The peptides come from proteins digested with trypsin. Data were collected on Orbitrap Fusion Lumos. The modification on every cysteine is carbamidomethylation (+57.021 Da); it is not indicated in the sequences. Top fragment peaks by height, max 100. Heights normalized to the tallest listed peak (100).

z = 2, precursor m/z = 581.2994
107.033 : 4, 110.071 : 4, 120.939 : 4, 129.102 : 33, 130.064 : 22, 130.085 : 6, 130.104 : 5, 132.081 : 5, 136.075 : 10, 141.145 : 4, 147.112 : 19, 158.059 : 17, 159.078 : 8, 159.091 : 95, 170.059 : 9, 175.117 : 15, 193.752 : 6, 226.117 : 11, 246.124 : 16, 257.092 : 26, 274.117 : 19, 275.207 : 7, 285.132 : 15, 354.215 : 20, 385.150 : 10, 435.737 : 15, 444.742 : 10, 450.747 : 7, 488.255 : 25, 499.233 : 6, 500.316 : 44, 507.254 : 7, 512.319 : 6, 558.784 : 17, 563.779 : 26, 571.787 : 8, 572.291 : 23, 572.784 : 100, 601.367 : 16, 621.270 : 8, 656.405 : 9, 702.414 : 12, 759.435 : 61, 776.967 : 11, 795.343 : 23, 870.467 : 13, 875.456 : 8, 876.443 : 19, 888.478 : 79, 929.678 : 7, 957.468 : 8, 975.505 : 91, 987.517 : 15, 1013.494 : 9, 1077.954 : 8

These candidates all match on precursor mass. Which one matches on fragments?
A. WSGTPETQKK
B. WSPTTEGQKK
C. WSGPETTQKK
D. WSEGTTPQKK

D - WSEGTTPQKK.

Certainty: almost certain, 99%
Annotation:
| m/z | ion |
|---|---|
| 147.112 | y1 +K |
| 275.207 | y2 +K |
| 500.316 | y4 +PQ |
| 601.367 | y5 +T |
| 702.414 | y6 +T |
| 759.435 | y7 +G |
| 888.478 | y8 +E |
| 444.742 | y8(2+) |
| 975.505 | y9 +S |
| 488.255 | y9(2+) |
| 274.117 | b2 +WS |
| 129.102 | y1-18 |
| 130.085 | y1-17 |
| 870.467 | y8-18 |
| 435.737 | y8-18(2+) |
| 385.150 | b3-18 |
| 499.233 | b9-18(2+) |
| 246.124 | a2 |
| 572.291 | prec-18(2+) |
| 572.784 | prec-17(2+) |
| 226.117 | int. PQ |
| 354.215 | int. PQK |
| 159.091 | immonium W |
| 130.104 | y1-18 M+1 |